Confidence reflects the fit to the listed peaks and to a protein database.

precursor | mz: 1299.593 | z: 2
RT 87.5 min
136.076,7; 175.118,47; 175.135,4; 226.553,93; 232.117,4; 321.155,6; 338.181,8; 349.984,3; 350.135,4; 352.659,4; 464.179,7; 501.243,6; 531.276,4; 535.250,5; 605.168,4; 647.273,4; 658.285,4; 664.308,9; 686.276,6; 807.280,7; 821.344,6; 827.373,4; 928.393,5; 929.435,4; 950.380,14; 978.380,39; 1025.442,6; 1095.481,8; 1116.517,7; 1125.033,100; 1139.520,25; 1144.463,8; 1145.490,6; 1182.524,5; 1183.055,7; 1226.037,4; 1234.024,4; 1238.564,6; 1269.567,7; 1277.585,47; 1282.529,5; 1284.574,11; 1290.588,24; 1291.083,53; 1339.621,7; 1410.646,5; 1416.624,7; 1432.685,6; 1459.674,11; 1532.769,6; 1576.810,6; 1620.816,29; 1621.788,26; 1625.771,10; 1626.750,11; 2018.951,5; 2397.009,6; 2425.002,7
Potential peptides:
- SFDNVTYEPIATVPNTYYYYR with a sodium ion in place of a proton (+21.982 Da) (unlocalised) (90%)
Protein: Uncharacterized protein (Ferpe_1343, H9UD27); Protein positions: 585-605
Fragment assignments: 136.08 -> immonium Y, 175.12 -> y1, 321.16 -> y2-NH3, 338.18 -> y2, 350.14 -> b3, 464.18 -> b4, 501.24 -> y3, 647.27 -> b6-NH3, 664.31 -> y4, 827.37 -> b7, 950.38 -> a8, 978.38 -> b8, 1025.44 -> y7-NH3, 1116.52 -> y18-NH3²⁺, 1125.03 -> y18²⁺, 1139.52 -> y8, 1182.52 -> y19²⁺, 1238.56 -> y9, 1290.59 -> precursor-H2O²⁺, 1291.08 -> precursor-NH3²⁺, 1339.62 -> y10, 1410.65 -> y11, 1459.67 -> b13, 1620.82 -> y13, 2018.95 -> y16-NH3

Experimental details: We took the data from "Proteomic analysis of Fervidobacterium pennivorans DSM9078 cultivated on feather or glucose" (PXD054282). The sample is from Fervidobacterium pennivorans DSM 9078. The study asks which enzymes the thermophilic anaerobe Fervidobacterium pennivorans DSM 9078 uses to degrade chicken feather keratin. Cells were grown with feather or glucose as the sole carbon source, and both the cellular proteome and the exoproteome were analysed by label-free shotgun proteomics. Sample details: strain: DSM 9078; genome: CP003260. The digest was prepared with trypsin. Acquired on Orbitrap Exploris 480.